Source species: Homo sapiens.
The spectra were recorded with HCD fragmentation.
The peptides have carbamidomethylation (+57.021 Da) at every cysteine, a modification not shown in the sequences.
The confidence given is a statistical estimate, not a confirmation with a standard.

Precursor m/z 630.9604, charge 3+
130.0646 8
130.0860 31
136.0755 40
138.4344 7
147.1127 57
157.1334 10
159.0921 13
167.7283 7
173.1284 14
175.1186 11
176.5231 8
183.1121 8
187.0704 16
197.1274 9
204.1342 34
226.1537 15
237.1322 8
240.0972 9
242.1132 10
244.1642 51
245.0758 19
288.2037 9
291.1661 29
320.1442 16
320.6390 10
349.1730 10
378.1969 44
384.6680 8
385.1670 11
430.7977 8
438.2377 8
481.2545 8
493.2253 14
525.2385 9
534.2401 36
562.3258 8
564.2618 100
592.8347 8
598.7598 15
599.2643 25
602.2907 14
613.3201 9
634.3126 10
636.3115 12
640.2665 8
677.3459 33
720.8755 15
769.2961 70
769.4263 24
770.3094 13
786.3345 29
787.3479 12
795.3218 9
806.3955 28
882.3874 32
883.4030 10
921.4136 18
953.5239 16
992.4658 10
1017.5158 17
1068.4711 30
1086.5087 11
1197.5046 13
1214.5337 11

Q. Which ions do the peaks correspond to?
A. y1-NH3 130.0860, y1 147.1127, int. AD 187.0704, y2 204.1342, b2-NH3 240.0972, int. DE 245.0758, y3 291.1661, b5-H2O 2+ 320.1442, b5-NH3 2+ 320.6390, y4 378.1969, b6-H2O 2+ 384.6680, y5 493.2253, b4-NH3 525.2385, b9-H2O 2+ 534.2401, y6 564.2618, b10-H2O 2+ 598.7598, b5-NH3 640.2665, y7 677.3459, b6 786.3345, y8 806.3955, b7-NH3 882.3874, y9 921.4136, b10-NH3 1197.5046, b10 1214.5337

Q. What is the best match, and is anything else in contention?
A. QQERDELADEIAN(deam)SSGK (very strong)

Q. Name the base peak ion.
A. Identity of m/z 564.2618: y6 - the last 6 residues (ANSSGK), charge 1+.